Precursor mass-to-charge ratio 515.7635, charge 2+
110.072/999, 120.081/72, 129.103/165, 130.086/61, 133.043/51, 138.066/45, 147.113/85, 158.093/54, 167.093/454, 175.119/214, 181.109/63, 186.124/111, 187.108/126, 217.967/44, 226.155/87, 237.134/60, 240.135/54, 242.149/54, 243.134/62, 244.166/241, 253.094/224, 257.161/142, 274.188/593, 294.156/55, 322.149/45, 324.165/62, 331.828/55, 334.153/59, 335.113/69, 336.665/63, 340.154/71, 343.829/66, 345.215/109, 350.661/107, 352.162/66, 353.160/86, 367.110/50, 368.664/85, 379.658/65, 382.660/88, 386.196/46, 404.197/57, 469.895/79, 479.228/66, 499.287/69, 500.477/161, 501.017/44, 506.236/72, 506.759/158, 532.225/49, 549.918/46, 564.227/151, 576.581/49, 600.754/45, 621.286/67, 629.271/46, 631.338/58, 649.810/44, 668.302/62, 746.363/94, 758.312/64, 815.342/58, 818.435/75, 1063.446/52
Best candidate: QGVDTANPTK, probability 0.70 or QGVDTANTPK, probability 0.05 or something unlisted, probability 0.25
The peaks leave doubt about the order of one residue pair.
Explained peaks (best match):
ion	m/z
y1	147.113
y3	345.215
y6	631.338
y7	746.363
y1-H2O	129.103
y1-NH3	130.086
b7-H2O	668.302
a2	158.093
a3	257.161
p-H2O(2+)	506.759

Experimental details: Species sampled: Homo sapiens. Digestion of the proteins employed trypsin. The instrument in this experiment was Q Exactive; ions were fragmented by HCD.